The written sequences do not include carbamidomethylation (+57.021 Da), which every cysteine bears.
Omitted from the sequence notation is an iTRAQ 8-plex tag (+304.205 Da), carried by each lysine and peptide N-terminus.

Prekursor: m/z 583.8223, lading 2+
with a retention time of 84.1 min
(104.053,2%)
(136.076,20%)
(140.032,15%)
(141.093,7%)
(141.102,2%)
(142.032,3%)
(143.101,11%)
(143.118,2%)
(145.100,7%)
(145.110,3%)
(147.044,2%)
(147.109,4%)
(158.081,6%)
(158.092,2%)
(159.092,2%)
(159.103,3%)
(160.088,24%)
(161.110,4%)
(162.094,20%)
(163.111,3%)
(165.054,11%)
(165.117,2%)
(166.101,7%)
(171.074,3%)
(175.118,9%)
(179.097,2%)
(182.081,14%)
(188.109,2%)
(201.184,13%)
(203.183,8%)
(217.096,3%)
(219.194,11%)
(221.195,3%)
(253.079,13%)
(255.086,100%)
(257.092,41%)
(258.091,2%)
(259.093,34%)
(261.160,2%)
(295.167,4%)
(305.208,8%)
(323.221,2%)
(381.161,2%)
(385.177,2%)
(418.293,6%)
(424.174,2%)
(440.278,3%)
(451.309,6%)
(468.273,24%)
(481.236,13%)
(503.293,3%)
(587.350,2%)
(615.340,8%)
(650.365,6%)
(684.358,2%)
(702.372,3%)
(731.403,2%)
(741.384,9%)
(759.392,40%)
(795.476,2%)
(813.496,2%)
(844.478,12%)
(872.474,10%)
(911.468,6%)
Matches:
1) YFSGLIY - near certain
Modifications: only the fixed ones
Mass error: -2.2 ppm
Intensity explained: 27%
Bonds covered: 6 of 6
Protein: Myosin-11 (MYH11, P35749)
Location: 109-115
Species: Homo sapiens
Peptide ends: one end was not made by the enzyme
Order not fixed by the main ion series: none
Assignments: 136.076 is immonium Y | 182.081 is y1 | 295.167 is y2 | 305.208 is intact tag | 440.278 is a1 | 468.273 is b1 | 587.350 is a2 | 615.340 is b2 | 684.358 is b3-H2O | 702.372 is b3 | 731.403 is a4 | 741.384 is b4-H2O | 759.392 is b4 | 844.478 is a5 | 872.474 is b5

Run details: The sample was taken from Homo sapiens. Conditions of this sample: material: uterosacral ligament connective tissue. Peptides were generated by digestion with trypsin. Measured on Q Exactive.